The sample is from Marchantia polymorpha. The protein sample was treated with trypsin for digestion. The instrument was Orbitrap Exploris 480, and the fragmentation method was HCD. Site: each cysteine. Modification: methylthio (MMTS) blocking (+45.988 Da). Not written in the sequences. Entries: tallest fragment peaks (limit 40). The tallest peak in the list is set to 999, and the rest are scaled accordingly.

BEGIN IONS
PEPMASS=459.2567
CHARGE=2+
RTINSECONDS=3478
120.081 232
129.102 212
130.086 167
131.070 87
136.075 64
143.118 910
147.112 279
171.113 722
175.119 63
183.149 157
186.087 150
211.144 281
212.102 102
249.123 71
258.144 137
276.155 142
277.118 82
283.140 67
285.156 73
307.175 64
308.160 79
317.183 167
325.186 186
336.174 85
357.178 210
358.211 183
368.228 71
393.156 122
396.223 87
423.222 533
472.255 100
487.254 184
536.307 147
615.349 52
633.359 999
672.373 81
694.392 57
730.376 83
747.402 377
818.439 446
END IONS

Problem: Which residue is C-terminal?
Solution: Lysine, K.

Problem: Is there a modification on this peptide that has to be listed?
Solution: No, none.

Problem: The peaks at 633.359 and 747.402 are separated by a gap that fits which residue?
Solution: A residue mass of 114.043, that of asparagine (N), matches the observed gap of 114.043.

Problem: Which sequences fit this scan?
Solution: {"VANPLFEK": "99%"}

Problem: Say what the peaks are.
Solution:
ion	m/z
y1	147.11
y2	276.16
y3	423.22
y4	536.31
y5	633.36
y5 2+	317.18
y6	747.40
y7	818.44
b2	171.11
b3	285.16
y1-H2O	129.10
y1-NH3	130.09
y2-H2O	258.14
y5-H2O	615.35
y6-NH3	730.38
a2	143.12
internal PL-CO	183.15
internal AN	186.09
internal PL	211.14
internal NP	212.10
internal FE-CO	249.12
internal FE	277.12
internal ANP	283.14
internal NPL	325.19
internal PLF	358.21
internal ANPL	396.22
internal NPLF	472.26
internal PLFE	487.25
imm(F)	120.08

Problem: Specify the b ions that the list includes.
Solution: b2 and b3.

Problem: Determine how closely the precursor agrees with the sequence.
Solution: By calculation the m/z is 459.2582, which means an error of -3.2 ppm.

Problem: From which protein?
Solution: 60S ribosomal protein L7a (AXG93_3825s1270, A0A176W861), residues 25 to 32 (other genes whose proteins hold it: 1).

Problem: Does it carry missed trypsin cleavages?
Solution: None present.